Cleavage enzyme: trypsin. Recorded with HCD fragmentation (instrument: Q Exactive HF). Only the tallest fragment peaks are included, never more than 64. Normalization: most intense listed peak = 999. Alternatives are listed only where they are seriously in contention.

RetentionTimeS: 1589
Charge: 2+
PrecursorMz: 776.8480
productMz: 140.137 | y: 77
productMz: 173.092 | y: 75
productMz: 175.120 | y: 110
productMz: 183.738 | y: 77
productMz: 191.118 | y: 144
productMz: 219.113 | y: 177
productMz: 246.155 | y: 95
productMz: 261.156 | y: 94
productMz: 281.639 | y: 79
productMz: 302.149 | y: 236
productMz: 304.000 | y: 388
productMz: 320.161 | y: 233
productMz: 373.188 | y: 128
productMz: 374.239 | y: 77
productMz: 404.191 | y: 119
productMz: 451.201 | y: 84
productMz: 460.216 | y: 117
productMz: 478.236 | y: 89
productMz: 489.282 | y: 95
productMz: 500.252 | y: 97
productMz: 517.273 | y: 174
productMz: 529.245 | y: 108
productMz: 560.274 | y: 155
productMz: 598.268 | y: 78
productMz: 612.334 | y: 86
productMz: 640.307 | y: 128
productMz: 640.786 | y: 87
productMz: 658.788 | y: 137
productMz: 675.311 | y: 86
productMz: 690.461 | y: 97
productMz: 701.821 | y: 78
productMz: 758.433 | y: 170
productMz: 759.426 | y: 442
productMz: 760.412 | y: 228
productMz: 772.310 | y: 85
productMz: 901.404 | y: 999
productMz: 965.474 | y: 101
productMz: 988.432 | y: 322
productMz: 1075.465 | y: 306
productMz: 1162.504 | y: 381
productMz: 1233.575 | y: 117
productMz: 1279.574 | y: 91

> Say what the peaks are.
[(173.092, "TA internal"), (175.120, "y1"), (191.118, "a2"), (219.113, "b2"), (246.155, "y2"), (302.149, "b3-H2O"), (320.161, "b3"), (373.188, "b4-H2O"), (451.201, "y8++"), (460.216, "b5-H2O"), (478.236, "b5"), (560.274, "y5"), (658.788, "y13-H2O++"), (675.311, "y6"), (901.404, "y8"), (988.432, "y9"), (1075.465, "y10"), (1162.504, "y11")]

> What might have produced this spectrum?
AFTASSSPEDGQEAR
Estimated probability: 0.99